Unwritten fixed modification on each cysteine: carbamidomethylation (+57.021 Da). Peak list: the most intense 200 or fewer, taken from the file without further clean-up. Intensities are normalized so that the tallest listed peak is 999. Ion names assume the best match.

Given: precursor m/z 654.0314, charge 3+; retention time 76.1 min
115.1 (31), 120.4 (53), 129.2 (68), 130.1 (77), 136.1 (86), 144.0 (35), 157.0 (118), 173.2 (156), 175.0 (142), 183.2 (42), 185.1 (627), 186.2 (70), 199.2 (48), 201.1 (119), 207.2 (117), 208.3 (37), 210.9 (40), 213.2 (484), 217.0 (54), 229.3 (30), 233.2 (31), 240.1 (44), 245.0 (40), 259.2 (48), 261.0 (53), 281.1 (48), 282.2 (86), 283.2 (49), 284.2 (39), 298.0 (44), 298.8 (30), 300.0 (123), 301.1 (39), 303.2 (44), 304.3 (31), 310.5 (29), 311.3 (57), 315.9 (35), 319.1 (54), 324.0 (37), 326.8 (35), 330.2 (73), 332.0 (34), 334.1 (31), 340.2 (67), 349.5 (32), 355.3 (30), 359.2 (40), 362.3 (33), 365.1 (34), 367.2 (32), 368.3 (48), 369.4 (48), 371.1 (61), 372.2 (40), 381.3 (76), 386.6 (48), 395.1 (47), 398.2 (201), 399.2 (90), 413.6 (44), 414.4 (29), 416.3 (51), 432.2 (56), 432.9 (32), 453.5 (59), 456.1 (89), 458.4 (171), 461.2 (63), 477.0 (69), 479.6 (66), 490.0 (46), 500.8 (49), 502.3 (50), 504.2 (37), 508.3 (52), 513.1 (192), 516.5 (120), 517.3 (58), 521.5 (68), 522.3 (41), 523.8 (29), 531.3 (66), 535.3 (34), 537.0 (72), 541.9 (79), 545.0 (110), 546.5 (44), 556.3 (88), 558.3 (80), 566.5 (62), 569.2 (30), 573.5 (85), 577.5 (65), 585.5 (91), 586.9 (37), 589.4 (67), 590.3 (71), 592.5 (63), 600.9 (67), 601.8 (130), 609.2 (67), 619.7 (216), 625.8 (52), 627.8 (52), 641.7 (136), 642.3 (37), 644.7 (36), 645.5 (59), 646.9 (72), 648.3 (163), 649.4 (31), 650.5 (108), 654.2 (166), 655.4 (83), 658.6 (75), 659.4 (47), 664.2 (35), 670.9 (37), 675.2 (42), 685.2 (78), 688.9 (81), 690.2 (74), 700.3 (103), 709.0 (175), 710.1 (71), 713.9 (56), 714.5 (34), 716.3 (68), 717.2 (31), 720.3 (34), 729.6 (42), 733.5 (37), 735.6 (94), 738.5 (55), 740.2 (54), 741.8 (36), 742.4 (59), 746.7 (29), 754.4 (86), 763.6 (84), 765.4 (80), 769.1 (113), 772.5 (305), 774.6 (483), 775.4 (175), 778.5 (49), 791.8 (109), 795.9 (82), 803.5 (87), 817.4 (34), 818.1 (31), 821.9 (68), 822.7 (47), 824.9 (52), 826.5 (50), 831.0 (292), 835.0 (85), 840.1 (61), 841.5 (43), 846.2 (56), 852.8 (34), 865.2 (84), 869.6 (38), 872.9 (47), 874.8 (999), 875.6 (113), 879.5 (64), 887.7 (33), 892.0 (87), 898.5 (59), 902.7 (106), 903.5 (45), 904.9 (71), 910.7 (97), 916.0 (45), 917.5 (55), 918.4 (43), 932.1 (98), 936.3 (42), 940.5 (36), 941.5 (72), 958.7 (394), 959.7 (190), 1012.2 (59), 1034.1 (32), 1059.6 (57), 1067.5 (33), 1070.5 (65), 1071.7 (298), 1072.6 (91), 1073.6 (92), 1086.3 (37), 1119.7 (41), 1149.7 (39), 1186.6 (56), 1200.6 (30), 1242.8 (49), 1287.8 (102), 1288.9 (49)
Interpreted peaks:
m/z 175.0: y1
m/z 303.2: y2
m/z 432.2: y3
m/z 531.3: y4
m/z 772.5: y6
m/z 958.7: y8
m/z 1071.7: y9
m/z 1287.8: y11
m/z 709.0: y12²⁺
m/z 774.6: y13²⁺
m/z 831.0: y14²⁺
m/z 874.8: y15²⁺
m/z 213.2: b2
m/z 300.0: b3
m/z 282.2: b3-H2O
m/z 185.1: a2
m/z 765.4: b14²⁺ or y13-H2O²⁺
m/z 648.3: precursor-H2O³⁺
m/z 959.7: y8+i
m/z 1072.6: y9+i
m/z 1288.9: y11+i
Match: VLSLMESEISVLQVEKR
Confidence: 0.99
Other candidates: none
Mods: none
Monoisotopic mass: 1959.0711 Da
Precursor error: +0.7 ppm
Matched intensity: 32%
Bonds covered: 12 of 16
Protein: Lon protease (lon, A0AAX3WQH4)
Neutral mass: 1959.072 Da

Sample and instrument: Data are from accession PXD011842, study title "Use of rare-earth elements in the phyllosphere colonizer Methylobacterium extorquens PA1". Source species: Methylorubrum extorquens PA1. The sample: strain: PA1; material: bacterial cells. For digestion, trypsin was used. Spectra were recorded on Orbitrap Fusion using HCD fragmentation. Fragment m/z values are accurate only to about 0.5.